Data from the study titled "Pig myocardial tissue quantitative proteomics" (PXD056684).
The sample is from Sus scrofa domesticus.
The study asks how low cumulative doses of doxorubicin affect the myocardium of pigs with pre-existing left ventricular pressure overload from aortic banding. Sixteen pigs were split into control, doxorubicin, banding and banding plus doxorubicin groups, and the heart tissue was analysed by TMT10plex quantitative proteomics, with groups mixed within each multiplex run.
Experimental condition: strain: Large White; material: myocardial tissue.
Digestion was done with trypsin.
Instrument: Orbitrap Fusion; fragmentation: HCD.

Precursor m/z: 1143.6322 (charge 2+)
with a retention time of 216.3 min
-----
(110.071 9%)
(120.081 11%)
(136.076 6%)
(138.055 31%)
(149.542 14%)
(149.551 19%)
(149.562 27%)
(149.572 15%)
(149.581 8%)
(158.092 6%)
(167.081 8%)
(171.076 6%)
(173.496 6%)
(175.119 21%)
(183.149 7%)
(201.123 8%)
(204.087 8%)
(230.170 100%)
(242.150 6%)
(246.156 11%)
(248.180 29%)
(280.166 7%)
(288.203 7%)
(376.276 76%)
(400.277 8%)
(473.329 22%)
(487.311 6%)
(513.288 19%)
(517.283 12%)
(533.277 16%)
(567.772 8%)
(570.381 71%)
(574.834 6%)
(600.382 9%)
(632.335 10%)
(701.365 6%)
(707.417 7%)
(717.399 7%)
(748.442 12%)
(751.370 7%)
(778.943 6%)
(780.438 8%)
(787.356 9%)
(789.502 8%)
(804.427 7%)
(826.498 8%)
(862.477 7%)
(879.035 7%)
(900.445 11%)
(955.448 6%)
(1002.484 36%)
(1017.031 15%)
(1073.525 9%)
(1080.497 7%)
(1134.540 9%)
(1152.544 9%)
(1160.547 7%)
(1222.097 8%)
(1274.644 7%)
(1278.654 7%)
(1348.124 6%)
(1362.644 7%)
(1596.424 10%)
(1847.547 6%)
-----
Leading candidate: [TMT6plex]-PADNC[Carbamidomethyl]IFSVELQLPPK[TMT6plex]
Confidence: secure
Modifications: a TMT 6/10/11-plex tag on the N-terminus, carbamidomethylation on C5 and a TMT 6/10/11-plex tag on K16
Elemental formula: C98[13C]8H170N22[15N]2O29S
Monoisotopic mass: 2285.2495 Da
Mass error: +0.1 ppm
Bond coverage: 8 of 15
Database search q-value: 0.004
Precursor neutral mass: 2285.250 Da
Residues whose order the peaks leave open: P1-D3, N4-C5, F7-S8, V9-E10, L11-L13
Peak annotations: 376.276 = y1 | 473.329 = y2 | 570.381 = y3 | 513.288 = b3 | 787.356 = b5 | 900.445 = b6 | 1134.540 = b8 | 1362.644 = b10 | 120.081 = imm(F) | 230.170 = intact tag